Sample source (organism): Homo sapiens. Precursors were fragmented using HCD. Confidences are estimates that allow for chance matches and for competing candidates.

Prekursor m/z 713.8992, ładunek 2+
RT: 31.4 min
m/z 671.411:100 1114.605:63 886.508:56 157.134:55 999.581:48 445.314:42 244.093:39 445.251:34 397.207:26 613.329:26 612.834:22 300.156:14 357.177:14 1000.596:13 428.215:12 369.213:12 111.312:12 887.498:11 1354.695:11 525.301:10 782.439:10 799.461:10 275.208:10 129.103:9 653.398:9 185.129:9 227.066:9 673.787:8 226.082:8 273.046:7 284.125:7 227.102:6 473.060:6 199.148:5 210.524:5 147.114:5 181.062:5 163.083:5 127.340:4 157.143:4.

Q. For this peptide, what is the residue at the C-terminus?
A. The residue is lysine (K).

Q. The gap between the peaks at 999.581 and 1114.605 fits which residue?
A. The spacing of 115.024 matches aspartate (D), whose residue mass is 115.027.

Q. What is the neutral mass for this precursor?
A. Take the m/z, subtract 1.00728, multiply what remains by 2, and you get 1425.784 Da.

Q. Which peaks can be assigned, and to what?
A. y(6) at 671.411 | y(10) at 1114.605 | y(8) at 886.508 | a(2) at 157.134 | y(9) at 999.581 | y(4) at 445.314 | int. QD at 244.093 | int. PEGL at 397.207 | y(11)-NH3++ at 613.329 | y(11)-H2O++ at 612.834 | int. EGL at 300.156 | int. LQD at 357.177 | b(4) at 428.215 | int. PEGLK at 525.301 | y(7)-NH3 at 782.439 | y(7) at 799.461 | y(2) at 275.208 | y(1)-H2O at 129.103 | y(6)-H2O at 653.398 | b(2) at 185.129 | int. PEG at 284.125 | int. PE at 227.102 | y(1) at 147.114

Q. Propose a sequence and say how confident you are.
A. ALQDLSQPEGLKK
Probability correct: 0.99
Next best: n/a

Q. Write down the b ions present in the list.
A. b2 and b4.

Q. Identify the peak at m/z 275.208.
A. m/z 275.208 corresponds to y(2), i.e. the last 2 residues (KK), charge 1+.

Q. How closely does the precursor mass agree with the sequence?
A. The m/z should be 713.8986 in theory, so the error is +0.8 ppm.

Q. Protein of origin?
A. Methionine synthase (MTR, Q99707), residues 4 to 16.